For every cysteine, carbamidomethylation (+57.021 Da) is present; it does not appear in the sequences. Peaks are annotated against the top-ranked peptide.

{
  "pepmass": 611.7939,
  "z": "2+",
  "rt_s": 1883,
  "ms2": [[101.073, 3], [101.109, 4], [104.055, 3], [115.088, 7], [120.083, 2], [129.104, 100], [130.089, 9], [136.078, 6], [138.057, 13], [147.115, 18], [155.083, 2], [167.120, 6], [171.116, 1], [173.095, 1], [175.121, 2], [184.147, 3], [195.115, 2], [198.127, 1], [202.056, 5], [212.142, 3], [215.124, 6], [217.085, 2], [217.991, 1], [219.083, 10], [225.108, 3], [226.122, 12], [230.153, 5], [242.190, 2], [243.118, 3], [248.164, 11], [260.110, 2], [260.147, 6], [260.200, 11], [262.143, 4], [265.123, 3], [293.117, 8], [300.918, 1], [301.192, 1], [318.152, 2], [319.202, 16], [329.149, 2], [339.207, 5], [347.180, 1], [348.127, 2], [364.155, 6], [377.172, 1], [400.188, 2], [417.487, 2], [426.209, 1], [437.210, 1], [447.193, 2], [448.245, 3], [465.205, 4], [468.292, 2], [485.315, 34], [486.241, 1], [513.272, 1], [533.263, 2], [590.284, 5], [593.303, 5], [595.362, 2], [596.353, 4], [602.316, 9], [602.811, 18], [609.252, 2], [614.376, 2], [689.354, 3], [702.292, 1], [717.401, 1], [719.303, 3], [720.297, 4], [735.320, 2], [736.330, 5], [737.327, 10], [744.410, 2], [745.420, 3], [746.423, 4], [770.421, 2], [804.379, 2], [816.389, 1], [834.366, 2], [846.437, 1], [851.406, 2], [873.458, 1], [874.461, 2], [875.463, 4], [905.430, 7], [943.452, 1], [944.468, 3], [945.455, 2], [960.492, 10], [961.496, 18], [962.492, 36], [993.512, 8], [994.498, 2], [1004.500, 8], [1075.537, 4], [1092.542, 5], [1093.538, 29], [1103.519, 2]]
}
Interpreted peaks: 101.109 is imm. K, 104.055 is imm. M, 129.104 is y1-H2O, 130.089 is y1-NH3, 147.115 is y1, 155.083 is b2-CH4SO, 219.083 is b2, 262.143 is y2, 318.152 is b3, 377.172 is y3, 533.263 is y5, 590.284 is y6, 689.354 is y7, 804.379 is y8, 905.430 is y9, 1004.500 is y10
Possible identities:
  AM[Oxidation]VTDVGGVDDK - 0.90
Modifications: oxidation on M2; Precursor error: +15.1 ppm; Matched intensity: 29%; Precursor neutral mass: 1221.573 Da; Order not fixed by the main ion series: A1-M2, G8-V9

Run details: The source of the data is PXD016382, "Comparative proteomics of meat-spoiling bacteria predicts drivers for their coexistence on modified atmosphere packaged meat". Sample conditions: material: bacterial cells; medium: meat simulation medium; time: exponential growth phase. The digestion used trypsin. Fragment spectra were generated by HCD and measured on Q Exactive HF-X.